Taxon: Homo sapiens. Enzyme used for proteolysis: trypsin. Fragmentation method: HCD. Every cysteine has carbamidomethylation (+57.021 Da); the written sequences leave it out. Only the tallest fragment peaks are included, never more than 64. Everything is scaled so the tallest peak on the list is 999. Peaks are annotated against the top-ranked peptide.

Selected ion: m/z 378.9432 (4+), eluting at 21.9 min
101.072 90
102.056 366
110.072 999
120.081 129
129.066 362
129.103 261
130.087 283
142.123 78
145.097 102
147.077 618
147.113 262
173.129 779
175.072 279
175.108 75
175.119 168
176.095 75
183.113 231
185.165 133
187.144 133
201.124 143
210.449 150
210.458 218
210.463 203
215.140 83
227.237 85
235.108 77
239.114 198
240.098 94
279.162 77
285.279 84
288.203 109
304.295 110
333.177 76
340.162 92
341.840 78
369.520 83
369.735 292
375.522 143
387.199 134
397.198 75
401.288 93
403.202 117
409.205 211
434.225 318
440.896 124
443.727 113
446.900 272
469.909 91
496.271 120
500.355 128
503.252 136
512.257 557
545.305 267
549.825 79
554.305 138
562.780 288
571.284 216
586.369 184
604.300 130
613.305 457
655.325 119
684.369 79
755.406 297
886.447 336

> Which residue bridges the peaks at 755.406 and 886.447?
The separation is 131.041, consistent with methionine (M) at residue mass 131.040.

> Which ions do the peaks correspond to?
  147.113 y(1)
  333.177 y(3)
  434.225 y(4)
  571.284 y(5)
  684.369 y(6)
  755.406 y(7)
  886.447 y(8)
  443.727 y(8)++
  512.257 y(9)++
  341.840 y(9)+++
  562.780 y(10)++
  375.522 y(10)+++
  613.305 y(11)++
  409.205 y(11)+++
  446.900 y(12)+++
  175.072 b(2)
  129.103 y(1)-H2O
  130.087 y(1)-NH3
  503.252 y(9)-H2O++
  604.300 y(11)-H2O++
  147.077 a(2)
  173.129 internal SL-CO
  183.113 internal SL-H2O
  187.144 internal LT-CO
  201.124 internal SL
  215.140 internal LT
  239.114 internal TH
  340.162 internal TTH
  102.056 imm(E)
  110.072 imm(H)

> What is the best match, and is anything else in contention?
SSLTTHMAIHTGEK
Estimated confidence: confident, 99%

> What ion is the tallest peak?
Ion: imm(H). m/z: 110.072. Corresponds to the immonium ion of histidine.